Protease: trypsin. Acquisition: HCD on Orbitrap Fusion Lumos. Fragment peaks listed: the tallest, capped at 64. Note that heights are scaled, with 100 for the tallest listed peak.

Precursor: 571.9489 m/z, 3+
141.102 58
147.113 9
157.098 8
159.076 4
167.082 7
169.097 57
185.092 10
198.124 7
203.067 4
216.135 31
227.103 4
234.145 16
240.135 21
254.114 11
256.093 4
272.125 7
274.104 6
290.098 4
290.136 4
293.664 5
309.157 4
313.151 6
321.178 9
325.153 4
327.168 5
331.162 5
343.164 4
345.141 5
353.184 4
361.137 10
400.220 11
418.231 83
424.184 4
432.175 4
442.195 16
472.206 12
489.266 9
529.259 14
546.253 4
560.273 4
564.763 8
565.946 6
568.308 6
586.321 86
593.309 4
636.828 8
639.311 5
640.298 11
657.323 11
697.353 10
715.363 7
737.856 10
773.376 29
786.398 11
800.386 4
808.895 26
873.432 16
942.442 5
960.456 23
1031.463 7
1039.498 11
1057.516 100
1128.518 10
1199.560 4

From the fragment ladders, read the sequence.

From precursor m/z 571.9489 and charge 3+, the neutral mass comes to 1712.825 Da.

y ladder, starting at 19.018 for water plus a proton, read from the C-terminus:
y1 147.113: +128.095 = K
y2 234.145: +87.032 = S
y3 321.178: +87.033 = S
y4 418.231: +97.053 = P
y5 489.266: +71.035 = A
y6 586.321: +97.055 = P
y7 715.363: +129.042 = E
y8 786.398: +71.035 = A
y9 873.432: +87.034 = S
y10 960.456: +87.024 = S
y11 1057.516: +97.060 = P
Remaining mass between the last y ion and MH+: 656.32 = a gap (residues unknown)

b ions in order from the N-terminus, measured from a proton (1.007):
b2 169.097: +168.090 = a gap, perhaps A + P
b3 240.135: +71.038 = A
b4 327.168: +87.033 = S
b5 442.195: +115.027 = D
b7 657.323: +215.128 = a gap, perhaps K + S
b ion 1128.518: +471.195 = a gap (residues unknown)

Reading, N- to C-terminus: <gap 168.090>ASD<gap 215.128>PSSAEPAPSSK (unresolved stretches are given as masses).

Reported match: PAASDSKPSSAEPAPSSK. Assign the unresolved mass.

168.090 = PA (calculated 168.090)
215.128 = SK (calculated 215.127)
Its calculated mass is 1712.822 Da, and the precursor gives 1712.825.

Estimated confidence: almost certain
Peak assignments: a2 141.102 | y1 147.113 | internal PS-CO 157.098 | internal AS 159.076 | internal PS-H2O 167.082 | b2 169.097 | internal PS 185.092 | internal SD 203.067 | y2-H2O 216.135 | internal EP 227.103 | y2 234.145 | b3 240.135 | internal PSS-H2O 254.114 | internal ASD-H2O 256.093 | internal PSS 272.125 | internal ASD 274.104 | internal SDS 290.098 | y6^2 293.664 | b4-H2O 309.157 | internal DSK-H2O 313.151 | y3 321.178 | b4 327.168 | internal DSK 331.162 | internal PSSA 343.164 | internal AASD 345.141 | internal PAPS 353.184 | internal ASDS 361.137 | y4-H2O 400.220 | y4 418.231 | b5-H2O 424.184 | b5 442.195 | internal PSSAE 472.206 | y5 489.266 | y11^2 529.259 | b12^2 564.763 | precursor-H2O^3 565.946 | y6-H2O 568.308 | y6 586.321 | y12^2 593.309 | y13^2 636.828 | b7-H2O 639.311 | b7-NH3 640.298 | b7 657.323 | y7-H2O 697.353 | y7 715.363 | y15^2 737.856 | y16^2 773.376 | y8 786.398 | y17-NH3^2 800.386 | y17^2 808.895 | y9 873.432 | y10 960.456 | y11-H2O 1039.498 | y11 1057.516 | b12 1128.518